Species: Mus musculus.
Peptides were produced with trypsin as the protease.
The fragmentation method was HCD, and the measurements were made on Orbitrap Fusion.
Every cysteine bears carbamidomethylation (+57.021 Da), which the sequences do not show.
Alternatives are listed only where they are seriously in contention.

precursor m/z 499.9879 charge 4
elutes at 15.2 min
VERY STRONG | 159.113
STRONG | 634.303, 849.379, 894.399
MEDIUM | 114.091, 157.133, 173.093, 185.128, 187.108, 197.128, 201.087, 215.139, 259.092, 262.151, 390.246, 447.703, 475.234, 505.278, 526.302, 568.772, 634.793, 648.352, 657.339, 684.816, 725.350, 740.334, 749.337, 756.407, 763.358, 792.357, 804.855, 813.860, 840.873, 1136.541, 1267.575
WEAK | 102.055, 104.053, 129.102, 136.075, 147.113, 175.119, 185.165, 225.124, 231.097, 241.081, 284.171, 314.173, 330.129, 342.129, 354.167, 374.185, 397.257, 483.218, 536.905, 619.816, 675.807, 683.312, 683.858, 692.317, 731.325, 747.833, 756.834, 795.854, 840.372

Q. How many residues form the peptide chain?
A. Its length is 16 residues.

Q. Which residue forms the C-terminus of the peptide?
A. Arginine (R)

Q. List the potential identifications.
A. SVIAEETMK[+114.0429]MEEDKSR - 99%

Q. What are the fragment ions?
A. 159.11 a(2); 894.40 y(7); 849.38 y(13) 2+; 187.11 b(2); 813.86 y(12) 2+; 763.36 y(6); 684.82 y(10) 2+; 568.77 y(8) 2+; 749.34 y(11) 2+; 157.13 IA-CO internal; 185.13 IA internal; 1136.54 y(8); 390.25 y(3); 173.09 AE-CO internal; 740.33 y(11)-H2O 2+; 201.09 AE internal; 804.86 y(12)-H2O 2+; 505.28 y(4); 262.15 y(2); 840.87 y(13)-H2O 2+ M+1; 259.09 EE internal; 1267.58 y(9); 447.70 y(7) 2+; 475.23 TMK[+114.0429] internal; 104.05 M immonium; 675.81 y(10)-H2O 2+; 840.37 y(13)-H2O 2+; 102.06 E immonium; 175.12 y(1); 374.19 MK[+114.0429] internal; 241.08 EE-H2O internal; 330.13 AEE internal; 231.10 ET internal; 314.17 IAE internal

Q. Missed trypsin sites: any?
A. 1, located after K14.

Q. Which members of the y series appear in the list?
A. y1, y2, y3, y4, y6, y7, y8, y9, y10, y11, y12 and y13.